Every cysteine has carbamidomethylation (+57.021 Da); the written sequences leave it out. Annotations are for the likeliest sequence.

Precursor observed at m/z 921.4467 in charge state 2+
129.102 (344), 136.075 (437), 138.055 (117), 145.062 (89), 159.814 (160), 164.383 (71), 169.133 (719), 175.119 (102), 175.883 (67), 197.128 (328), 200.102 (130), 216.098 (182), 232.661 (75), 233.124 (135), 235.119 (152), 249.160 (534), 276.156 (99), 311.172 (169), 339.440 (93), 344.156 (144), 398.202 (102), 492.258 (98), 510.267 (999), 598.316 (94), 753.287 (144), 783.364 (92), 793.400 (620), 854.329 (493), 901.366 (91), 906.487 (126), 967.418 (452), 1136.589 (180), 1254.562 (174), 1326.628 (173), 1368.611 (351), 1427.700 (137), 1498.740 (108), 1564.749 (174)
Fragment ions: 276.156 y2, 510.267 y4, 793.400 y6, 906.487 y7, 1136.589 y9, 1427.700 y11, 1498.740 y12, 145.062 b2, 216.098 b3, 344.156 b4, 129.102 y1-H2O, 492.258 y4-H2O
Interpretation: SGAQATW[Trp->Kynurenin]TELPWPHEK, probability 90%
Theoretical neutral mass: 1840.8744 Da
Mass error: +2.4 ppm
Residues whose order the peaks leave open: S1-G2, T6-W7, T8-E9, P11-W12, P13-H14, E15-K16

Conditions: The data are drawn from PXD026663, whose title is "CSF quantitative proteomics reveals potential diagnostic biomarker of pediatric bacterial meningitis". Sample from Homo sapiens. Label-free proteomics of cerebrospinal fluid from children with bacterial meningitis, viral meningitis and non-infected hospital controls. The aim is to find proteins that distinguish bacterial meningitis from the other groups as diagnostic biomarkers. Proteins were digested with trypsin. Which instrument? Q Exactive. Processing: isotope clusters collapsed and converted to charge 1; other peaks left as measured.